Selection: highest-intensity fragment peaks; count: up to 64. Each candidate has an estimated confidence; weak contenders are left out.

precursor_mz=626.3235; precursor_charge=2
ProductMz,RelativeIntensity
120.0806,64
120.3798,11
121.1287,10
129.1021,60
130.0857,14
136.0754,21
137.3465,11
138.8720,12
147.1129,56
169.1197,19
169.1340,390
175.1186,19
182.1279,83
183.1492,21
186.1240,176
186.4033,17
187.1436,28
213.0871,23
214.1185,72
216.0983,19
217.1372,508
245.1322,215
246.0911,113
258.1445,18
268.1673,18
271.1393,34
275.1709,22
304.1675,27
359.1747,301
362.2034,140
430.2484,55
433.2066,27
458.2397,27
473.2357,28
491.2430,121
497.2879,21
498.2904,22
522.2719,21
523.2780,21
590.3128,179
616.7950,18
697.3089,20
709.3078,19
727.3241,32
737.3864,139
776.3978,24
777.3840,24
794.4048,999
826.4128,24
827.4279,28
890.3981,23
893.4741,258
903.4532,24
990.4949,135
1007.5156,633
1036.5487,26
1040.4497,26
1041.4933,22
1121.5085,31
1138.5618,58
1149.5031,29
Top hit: LMNVGFVESQK, probability 0.99
Modified residues: none
Formula: C55H90N14O17S
Precursor mass error: -0.4 ppm
Share of listed intensity explained: 81%
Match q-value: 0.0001
Observed mass: 1250.632 Da
Peak assignments: 147.1129: y1, 275.1709: y2, 362.2034: y3, 491.2430: y4, 590.3128: y5, 737.3864: y6, 794.4048: y7, 893.4741: y8, 1007.5156: y9, 1138.5618: y10, 245.1322: b2, 359.1747: b3, 458.2397: b4, 129.1021: y1-H2O, 130.0857: y1-NH3, 258.1445: y2-NH3, 473.2357: y4-H2O, 776.3978: y7-H2O, 777.3840: y7-NH3, 990.4949: y9-NH3, 217.1372: a2, 430.2484: a4, 186.1240: internal NV-CO, 214.1185: internal NV, 216.0983: internal SQ, 246.0911: internal MN, 271.1393: internal NVG, 304.1675: internal VGF, 433.2066: internal GFVE, 120.0806: immonium F

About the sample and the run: The study covers Spodoptera frugiperda and Trichoplusia ni. Experimental condition: strain: High Five; material: cells; extract: tryptic peptides, high pH reversed-phase prefractionated; method: MaxQuant Andromeda peak list, HCD FTMS. Digestion: trypsin. The peak lists were processed by MaxQuant, which moves fragments of known charge to their 1+ m/z.